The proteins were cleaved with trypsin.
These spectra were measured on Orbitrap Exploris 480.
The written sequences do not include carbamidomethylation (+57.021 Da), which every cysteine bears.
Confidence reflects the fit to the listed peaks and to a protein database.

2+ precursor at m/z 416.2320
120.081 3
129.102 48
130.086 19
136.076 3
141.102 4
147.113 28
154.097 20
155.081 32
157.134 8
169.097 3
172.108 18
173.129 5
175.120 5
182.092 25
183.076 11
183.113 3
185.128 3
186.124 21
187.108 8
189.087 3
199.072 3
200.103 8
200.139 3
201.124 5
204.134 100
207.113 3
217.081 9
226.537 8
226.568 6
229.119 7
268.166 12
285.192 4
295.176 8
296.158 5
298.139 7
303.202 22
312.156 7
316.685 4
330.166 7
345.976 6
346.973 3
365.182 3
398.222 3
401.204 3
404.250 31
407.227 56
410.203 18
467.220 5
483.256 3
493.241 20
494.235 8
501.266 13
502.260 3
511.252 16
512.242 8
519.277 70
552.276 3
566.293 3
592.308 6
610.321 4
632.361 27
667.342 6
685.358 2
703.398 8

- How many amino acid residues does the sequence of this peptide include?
  Length: 8 residues.

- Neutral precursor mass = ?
  (m/z − 1.00728) × 2 = 830.449 Da.

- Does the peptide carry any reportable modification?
  No, there is none to report.

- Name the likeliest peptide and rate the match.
  QAIDTVGK, 99%

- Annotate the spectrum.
  129.102 y1-H2O, 130.086 y1-NH3, 147.113 y1, 157.134 int(AI-CO), 172.108 a2, 173.129 int(TV-CO), 182.092 b2-H2O, 183.076 b2-NH3, 183.113 int(TV-H2O), 185.128 int(AI), 186.124 y2-H2O, 187.108 y2-NH3, 189.087 int(DT-CO), 199.072 int(DT-H2O), 200.103 b2, 201.124 int(TV), 204.134 y2, 217.081 int(DT), 229.119 int(ID), 285.192 a3, 295.176 b3-H2O, 296.158 b3-NH3, 303.202 y3, 312.156 int(IDT-H2O), 316.685 y6++, 330.166 int(IDT), 401.204 int(AIDT), 404.250 y4, 407.227 prec-H2O++, 410.203 b4-H2O, 501.266 y5-H2O, 511.252 b5-H2O, 519.277 y5, 610.321 b6-H2O, 632.361 y6, 667.342 b7-H2O, 685.358 b7, 703.398 y7

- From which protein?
  Peptide ABC transporter ATP-binding protein (CBS1_10015, A0ABX5QU85), residues 200 to 207.

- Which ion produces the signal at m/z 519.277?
  m/z 519.277 is labelled y5, which refers to the last 5 residues (DTVGK), charge 1+.